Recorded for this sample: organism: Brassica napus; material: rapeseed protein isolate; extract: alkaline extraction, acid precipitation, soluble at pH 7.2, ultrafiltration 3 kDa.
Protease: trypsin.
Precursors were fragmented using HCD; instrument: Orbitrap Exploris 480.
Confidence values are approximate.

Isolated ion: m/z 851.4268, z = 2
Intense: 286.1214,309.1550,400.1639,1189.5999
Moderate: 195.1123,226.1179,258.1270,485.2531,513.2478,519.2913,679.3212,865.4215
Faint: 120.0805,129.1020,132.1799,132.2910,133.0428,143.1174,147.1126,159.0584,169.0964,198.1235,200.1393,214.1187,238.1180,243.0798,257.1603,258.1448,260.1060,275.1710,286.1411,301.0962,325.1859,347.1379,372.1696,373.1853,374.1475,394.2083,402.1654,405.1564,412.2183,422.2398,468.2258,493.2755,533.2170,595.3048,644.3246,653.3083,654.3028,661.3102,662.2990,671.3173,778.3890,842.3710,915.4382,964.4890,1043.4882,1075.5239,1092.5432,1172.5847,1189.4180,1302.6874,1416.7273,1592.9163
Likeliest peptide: (+26.02)-VC(+57.02)NIPQVSVC(+57.02)PFQK (prob. 90%)
Precursor error: +0.7 ppm | Backbone bonds with an ion: 12 of 13 | Precursor neutral mass: 1700.839 Da
Peak labels:
mz,ion
120.0805,imm. F
129.1020,y1-H2O
133.0428,imm. C(cam)
147.1126,y1
198.1235,int PQ-CO
226.1179,int PQ
257.1603,y2-H2O
258.1270,a2
258.1448,y2-NH3
260.1060,int VC(+57.02)
275.1710,y2
286.1214,b2
325.1859,int NIP
347.1379,int SVC(+57.02)
372.1696,a3
373.1853,int PFQ
400.1639,b3
405.1564,int C(+57.02)PF
412.2183,int PQVS
422.2398,y3
485.2531,a4
513.2478,b4
519.2913,y4
533.2170,int C(+57.02)PFQ
595.3048,y10(2+)
662.2990,y5-NH3
671.3173,int PQVSVC(+57.02)
679.3212,y5
778.3890,y6
865.4215,y7
964.4890,y8
1075.5239,y9-NH3
1092.5432,y9
1172.5847,y10-NH3
1189.5999,y10
1302.6874,y11
1416.7273,y12